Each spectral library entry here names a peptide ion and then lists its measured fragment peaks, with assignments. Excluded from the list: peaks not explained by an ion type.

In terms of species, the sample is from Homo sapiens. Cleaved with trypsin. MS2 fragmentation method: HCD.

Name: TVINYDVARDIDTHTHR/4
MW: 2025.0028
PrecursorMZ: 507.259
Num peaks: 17
110.071 11 immonium H
136.075 50 immonium Y
173.128 100 a2
175.119 15 y1
201.123 19 b2
228.134 9 internal-IN
275.645 6 y4++
312.177 4 y2
317.163 4 y5-H2O++
326.169 12 y5++
413.225 10 y3
550.284 6 y4
660.841 17 y11++
718.354 20 y12++
799.885 29 y13++
848.395 9 y14-NH3++
856.908 41 y14++
Certainty: near certain

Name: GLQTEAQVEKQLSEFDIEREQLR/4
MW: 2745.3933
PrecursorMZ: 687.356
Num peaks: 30
120.081 37 immonium F
143.118 100 a2
171.113 26 b2
175.119 18 y1
200.103 12 internal-AQ
201.123 9 internal-LS
213.087 9 internal-TE-H2O
231.098 11 internal-TE
299.170 10 b3
311.134 4 internal-EAQ-H2O
329.146 4 internal-EAQ
351.205 4 y5++
416.260 4 y3
430.192 4 internal-QTEA
472.270 22 y7++
597.652 5 y14+++
603.317 12 y9++
667.838 8 y10++
711.353 35 y11++
740.052 20 y18+++
767.895 24 y12++
816.749 34 y20+++
831.925 26 y13++
895.973 25 y14++
960.494 40 y15++
1010.028 31 y16++
1065.548 7 y17-NH3++
1074.056 11 y17++
1109.575 13 y18++
1404.677 2 y11-NH3
Certainty: near certain

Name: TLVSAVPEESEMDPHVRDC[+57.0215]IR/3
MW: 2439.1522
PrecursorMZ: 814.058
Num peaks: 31
110.071 4 immonium H
175.119 10 y1
187.108 3 internal-VS
187.144 63 a2
215.139 48 b2
227.103 4 internal-PE
240.134 12 internal-VSA-H2O
258.145 8 internal-VSA
314.207 9 b3
355.197 10 internal-SAVP
356.145 5 internal-PEE
383.229 4 b4-H2O
444.281 3 a5
448.233 10 y3
454.266 16 b5-H2O
472.276 10 b5
518.261 3 y8-NH3++
526.774 79 y8++
553.334 4 b6-H2O
571.345 3 b6
605.315 2 internal-PHVRD
649.808 3 y10++
702.336 2 y5-NH3
757.845 6 y12++
822.366 6 y13++
926.903 8 y15-NH3++
935.414 100 y15++
984.948 16 y16++
1052.541 35 y8
1063.983 35 y18++
1113.516 20 y19++
Certainty: near certain

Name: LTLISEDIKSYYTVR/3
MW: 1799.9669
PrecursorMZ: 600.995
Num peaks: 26
175.119 46 y1
187.144 88 a2
199.180 44 internal-LI-CO
201.123 37 internal-IS
215.139 62 b2
227.175 16 internal-LI
310.212 28 b3-H2O
328.222 8 b3
332.108 37 internal-SED
375.235 8 y3
445.192 20 internal-ISED
458.748 12 y7++
637.324 15 y10++
680.840 92 y11++
737.382 56 y12++
788.393 100 y6
793.924 45 y13++
844.449 26 y14++
916.489 64 y7
1029.572 22 y8
1144.598 29 y9
1255.623 1 y10-H2O
1273.640 13 y10
1342.668 6 y11-H2O
1360.674 49 y11
1473.762 7 y12
Certainty: near certain